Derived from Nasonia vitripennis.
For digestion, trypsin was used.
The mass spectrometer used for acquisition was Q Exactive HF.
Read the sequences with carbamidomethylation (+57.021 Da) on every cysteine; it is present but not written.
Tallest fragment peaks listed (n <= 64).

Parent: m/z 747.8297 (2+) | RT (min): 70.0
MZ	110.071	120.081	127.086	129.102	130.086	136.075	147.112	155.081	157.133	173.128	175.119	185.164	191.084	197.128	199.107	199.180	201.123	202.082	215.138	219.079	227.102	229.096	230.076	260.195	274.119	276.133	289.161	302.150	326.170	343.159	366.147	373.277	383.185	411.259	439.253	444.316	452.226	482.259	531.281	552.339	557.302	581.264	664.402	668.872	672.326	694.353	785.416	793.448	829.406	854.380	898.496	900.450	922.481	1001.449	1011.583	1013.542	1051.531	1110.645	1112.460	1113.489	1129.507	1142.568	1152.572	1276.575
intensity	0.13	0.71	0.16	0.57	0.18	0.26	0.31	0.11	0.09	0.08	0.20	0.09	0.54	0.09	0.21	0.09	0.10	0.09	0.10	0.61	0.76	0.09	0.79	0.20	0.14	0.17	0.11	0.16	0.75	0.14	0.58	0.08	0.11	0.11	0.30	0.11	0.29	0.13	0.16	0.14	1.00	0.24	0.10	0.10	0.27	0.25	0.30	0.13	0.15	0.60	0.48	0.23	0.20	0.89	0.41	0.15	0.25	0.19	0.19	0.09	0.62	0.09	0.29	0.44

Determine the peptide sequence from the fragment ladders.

The precursor has m/z 747.8297 and charge 2+, which gives a neutral mass of 1493.645 Da.

From the C-terminus, the y series, with water plus one proton (19.018) as its origin:
y1 175.119: +156.101 = R
y2 289.161: +114.042 = N
y3 452.226: +163.065 = Y
y4 581.264: +129.038 = E
y5 694.353: +113.089 = L/I
y6 854.380: +160.027 = C(+57.02)
y7 1001.449: +147.069 = F
y8 1129.507: +128.058 = Q
y9 1276.575: +147.068 = F
Last y ion to MH+: 218.08 = a gap, perhaps A + M(+15.99), or M + S

b-ion ladder, read starting at the N-terminus, from a single proton (1.007):
b2 219.079: +218.072 = a gap, perhaps A + M(+15.99), or M + S
b3 366.147: +147.068 = F

Result: <gap 218.072>FQFCLEYNR, incomplete where a mass is shown. Read L as L or I.

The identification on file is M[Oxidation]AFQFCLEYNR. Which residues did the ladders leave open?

218.072: M[Oxidation]A, 218.073 by calculation
The whole peptide comes to 1493.643 Da, against 1493.645 measured.

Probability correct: 99%
Assignments: 1001.449 [y7], 120.081 [imm. F], 1129.507 [y8], 219.079 [b2], 854.380 [y6], 366.147 [b3], 191.084 [a2], 1276.575 [y9], 452.226 [y3], 136.075 [imm. Y], 694.353 [y5], 581.264 [y4], 175.119 [y1], 302.150 [b3-CH4SO], 155.081 [b2-CH4SO], 289.161 [y2]
Looks chimeric with: DNLTEEEGYALLK, charge 2, m/z 747.87; its peaks: 147.112 [y1], 230.076 [b2], 260.195 [y2], 343.159 [b3], 373.277 [y3], 444.316 [y4], 664.402 [y6], 793.448 [y7], 922.481 [y8], 1051.531 [y9], 1152.572 [y10]